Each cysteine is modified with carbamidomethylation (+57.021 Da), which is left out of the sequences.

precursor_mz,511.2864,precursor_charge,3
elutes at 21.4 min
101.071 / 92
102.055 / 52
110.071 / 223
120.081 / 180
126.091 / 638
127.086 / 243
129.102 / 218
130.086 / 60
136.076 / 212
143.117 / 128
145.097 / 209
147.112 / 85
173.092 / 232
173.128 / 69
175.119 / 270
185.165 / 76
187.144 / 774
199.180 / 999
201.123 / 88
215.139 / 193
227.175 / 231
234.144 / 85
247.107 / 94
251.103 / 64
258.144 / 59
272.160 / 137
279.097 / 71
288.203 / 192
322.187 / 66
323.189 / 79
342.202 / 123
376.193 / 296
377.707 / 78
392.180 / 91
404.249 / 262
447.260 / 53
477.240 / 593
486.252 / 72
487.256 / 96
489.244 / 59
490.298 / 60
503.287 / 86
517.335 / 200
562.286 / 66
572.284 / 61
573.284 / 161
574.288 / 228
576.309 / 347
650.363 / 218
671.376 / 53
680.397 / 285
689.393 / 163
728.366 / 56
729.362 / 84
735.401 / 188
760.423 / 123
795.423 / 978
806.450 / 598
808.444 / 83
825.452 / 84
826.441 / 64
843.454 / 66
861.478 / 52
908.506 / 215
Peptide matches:
- TALTNK[Acetyl]TALVTGGSR, firm
Calculated mass: 1530.8366 Da | Mass error: +0.5 ppm | Observed mass: 1530.837 Da | Peptide ends: one end was not made by the enzyme | Order not shown by the fragments: T1-A2, L3-K6, G12-S14
Fragment assignments: 126.09 -> immonium K(ac)-17; 143.12 -> immonium K(ac); 145.10 -> a2; 173.09 -> b2; 175.12 -> y1; 258.14 -> VTG internal; 376.19 -> y4; 377.71 -> b7-18^2; 477.24 -> y5; 576.31 -> y6; 671.38 -> b6; 689.39 -> y7; 760.42 -> y8; 825.45 -> b8-18; 843.45 -> b8; 861.48 -> y9

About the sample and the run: Material from Streptomyces coelicolor was analysed. Protease: trypsin. MS2 spectra: HCD, acquired on Q Exactive HF-X.